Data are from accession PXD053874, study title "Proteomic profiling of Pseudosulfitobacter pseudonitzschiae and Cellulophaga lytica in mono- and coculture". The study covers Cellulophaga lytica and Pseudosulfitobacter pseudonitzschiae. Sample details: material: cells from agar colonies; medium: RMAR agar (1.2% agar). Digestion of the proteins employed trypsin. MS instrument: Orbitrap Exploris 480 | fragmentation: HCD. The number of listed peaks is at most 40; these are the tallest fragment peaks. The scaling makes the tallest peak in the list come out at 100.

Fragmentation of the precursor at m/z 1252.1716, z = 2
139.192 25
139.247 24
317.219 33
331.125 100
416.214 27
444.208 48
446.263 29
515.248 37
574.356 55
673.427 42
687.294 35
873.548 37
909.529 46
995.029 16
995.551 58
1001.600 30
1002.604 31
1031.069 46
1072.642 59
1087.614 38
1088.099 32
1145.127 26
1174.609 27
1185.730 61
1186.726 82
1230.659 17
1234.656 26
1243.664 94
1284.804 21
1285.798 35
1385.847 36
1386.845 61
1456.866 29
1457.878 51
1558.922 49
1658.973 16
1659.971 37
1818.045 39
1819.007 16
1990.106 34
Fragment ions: {"y3+ +GLK": 317.219, "y4+ +E": 446.263, "y5+ +K": 574.356, "y6+ +V": 673.427, "y8+ +SI": 873.548, "y9+ +Q": 1001.600, "y10+ +A": 1072.642, "y11+ +L": 1185.730, "y12+ +V": 1284.804, "y13+ +T": 1385.847, "y14+ +A": 1456.866, "y16+ +TT": 1658.973, "b3+ +TND": 331.125, "b4+ +L": 444.208, "b5+ +A": 515.248, "b7+ +GD": 687.294, "a4+": 416.214, "prec-NH3++": 1243.664, "y9+ isotope": 1002.604, "y11+ isotope": 1186.726, "y13+ isotope": 1386.845, "y14+ isotope": 1457.878}
Interpretation: TNDLAGDGTTTATVLAQSIVKEGLK
Chance of being right: 99%
PTMs: none
Theoretical neutral mass: 2502.3177 Da
Precursor error: +4.4 ppm
Share of listed intensity explained: 63%
Bond coverage: 16 of 24
Species: Cellulophaga lytica
Precursor neutral mass: 2502.329 Da
Order not fixed by the main ion series: T1-D3, G6-D7, G8-T9, S18-I19, G23-K25